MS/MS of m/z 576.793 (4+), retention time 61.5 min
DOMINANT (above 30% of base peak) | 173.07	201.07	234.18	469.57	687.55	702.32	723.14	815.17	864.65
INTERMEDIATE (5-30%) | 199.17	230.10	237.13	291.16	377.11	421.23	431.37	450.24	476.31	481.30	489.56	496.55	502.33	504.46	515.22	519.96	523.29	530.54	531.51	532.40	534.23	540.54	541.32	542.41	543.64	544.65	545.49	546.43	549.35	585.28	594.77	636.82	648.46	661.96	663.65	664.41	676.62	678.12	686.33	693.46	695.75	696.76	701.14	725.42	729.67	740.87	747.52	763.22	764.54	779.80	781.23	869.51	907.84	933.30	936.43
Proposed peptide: TVDNFVALATGEKGFGYK(cam)DSK
Assignment confidence: tentative
Other possibilities: TVDNFVALATGEK(cam)GFGYKDSK (doubtful); TVDNFVALATGEKGFGYKD(cam)SK (doubtful)
Fragment matches (best match): 173.07 -> a2, 201.07 -> b2, 234.18 -> y2, 534.23 -> y4, 636.82 -> y11(2+), 687.55 -> y12(2+), 702.32 -> b14(2+) or y19(3+), 723.14 -> y13(2+), 747.52 -> b7, 815.17 -> y15(2+), 864.65 -> y16(2+)

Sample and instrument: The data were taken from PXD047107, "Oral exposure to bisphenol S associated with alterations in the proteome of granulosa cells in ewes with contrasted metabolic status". Sample organism: Ovis aries. Conditions of this sample: strain: Ile-de-France; material: granulosa cells from preovulatory follicles; fraction: gel band 4. The digesting enzyme was trypsin. Analysis was carried out on LTQ Orbitrap Velos. Fragment m/z values are accurate only to about 0.5.